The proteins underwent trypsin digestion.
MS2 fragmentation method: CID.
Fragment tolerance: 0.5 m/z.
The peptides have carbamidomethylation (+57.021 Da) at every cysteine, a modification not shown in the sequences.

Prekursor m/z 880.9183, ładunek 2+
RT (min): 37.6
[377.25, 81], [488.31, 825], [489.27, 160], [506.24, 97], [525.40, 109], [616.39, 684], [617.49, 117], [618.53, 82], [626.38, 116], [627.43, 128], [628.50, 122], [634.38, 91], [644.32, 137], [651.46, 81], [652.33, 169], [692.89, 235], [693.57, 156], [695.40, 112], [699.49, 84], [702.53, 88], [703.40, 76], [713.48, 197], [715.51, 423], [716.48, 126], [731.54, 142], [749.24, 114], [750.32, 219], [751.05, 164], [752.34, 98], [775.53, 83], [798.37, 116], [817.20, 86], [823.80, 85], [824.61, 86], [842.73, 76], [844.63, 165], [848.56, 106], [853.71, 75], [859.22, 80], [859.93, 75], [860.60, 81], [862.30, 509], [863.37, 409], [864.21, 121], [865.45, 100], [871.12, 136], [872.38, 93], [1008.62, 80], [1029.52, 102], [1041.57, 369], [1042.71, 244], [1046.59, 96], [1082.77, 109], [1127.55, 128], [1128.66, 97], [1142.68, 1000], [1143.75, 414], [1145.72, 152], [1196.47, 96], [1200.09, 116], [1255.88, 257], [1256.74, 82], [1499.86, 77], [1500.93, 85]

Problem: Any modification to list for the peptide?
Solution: No, there is none to report.

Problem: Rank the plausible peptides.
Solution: NFDEITYYVKPSER
Certainty: very strong

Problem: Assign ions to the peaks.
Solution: y9 at 1142.68; y4 at 488.31; y5 at 616.39; y6 at 715.51; y9 isotope at 1143.75; y8 at 1041.57; y10 at 1255.88; y8 isotope at 1042.71; y11++ at 692.89; b9 at 1145.72; b9-H2O at 1127.55; y6 isotope at 716.48; y5 isotope at 617.49; b8-NH3 at 1029.52; b9-H2O isotope at 1128.66; b4 at 506.24; b8 at 1046.59; y12 isotope at 1500.93; y10 isotope at 1256.74; b3 at 377.25; y12 at 1499.86

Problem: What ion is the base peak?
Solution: What appears at m/z 1142.68 is y9, namely the last 9 residues (TYYVKPSER), charge 1+.

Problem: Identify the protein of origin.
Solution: Iron-sulfur cluster assembly protein SufB (sufB, O32162), residues 74 to 87.

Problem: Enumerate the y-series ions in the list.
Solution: y4, y5, y6, y8, y9, y10, y11 and y12.